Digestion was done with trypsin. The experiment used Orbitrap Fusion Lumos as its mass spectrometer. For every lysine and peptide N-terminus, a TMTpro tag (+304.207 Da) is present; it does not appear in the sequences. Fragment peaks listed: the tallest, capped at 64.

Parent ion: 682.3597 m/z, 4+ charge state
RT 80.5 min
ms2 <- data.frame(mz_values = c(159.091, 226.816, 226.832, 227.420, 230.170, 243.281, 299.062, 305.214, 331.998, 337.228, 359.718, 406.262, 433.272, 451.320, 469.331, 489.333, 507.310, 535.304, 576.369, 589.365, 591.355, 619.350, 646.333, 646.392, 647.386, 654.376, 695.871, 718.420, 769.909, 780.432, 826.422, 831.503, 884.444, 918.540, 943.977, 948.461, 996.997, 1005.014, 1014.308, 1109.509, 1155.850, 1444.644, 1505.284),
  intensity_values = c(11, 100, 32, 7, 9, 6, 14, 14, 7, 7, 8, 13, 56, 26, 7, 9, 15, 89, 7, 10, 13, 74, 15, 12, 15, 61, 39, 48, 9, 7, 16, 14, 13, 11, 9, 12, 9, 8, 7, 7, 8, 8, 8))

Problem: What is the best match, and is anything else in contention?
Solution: QWVIEDNFVNGRPDWDK
Reliability: very strong

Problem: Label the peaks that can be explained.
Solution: 159.091 (imm(W)) | 305.214 (cleaved tag) | 433.272 (b1) | 451.320 (y1) | 591.355 (a2) | 619.350 (b2) | 646.333 (y8^2) | 695.871 (y9^2) | 718.420 (b3) | 826.422 (y11^2) | 831.503 (b4) | 948.461 (y13^2)

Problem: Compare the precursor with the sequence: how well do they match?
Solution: The theoretical m/z is 682.3600, which gives an error of -0.5 ppm.

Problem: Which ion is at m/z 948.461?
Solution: The m/z 948.461 peak is y13^2, meaning the last 13 residues (EDNFVNGRPDWDK), charge 2+.

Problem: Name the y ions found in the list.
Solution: y1, y8, y9, y11 and y13.

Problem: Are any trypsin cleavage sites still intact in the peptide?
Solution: Missed cleavages: none.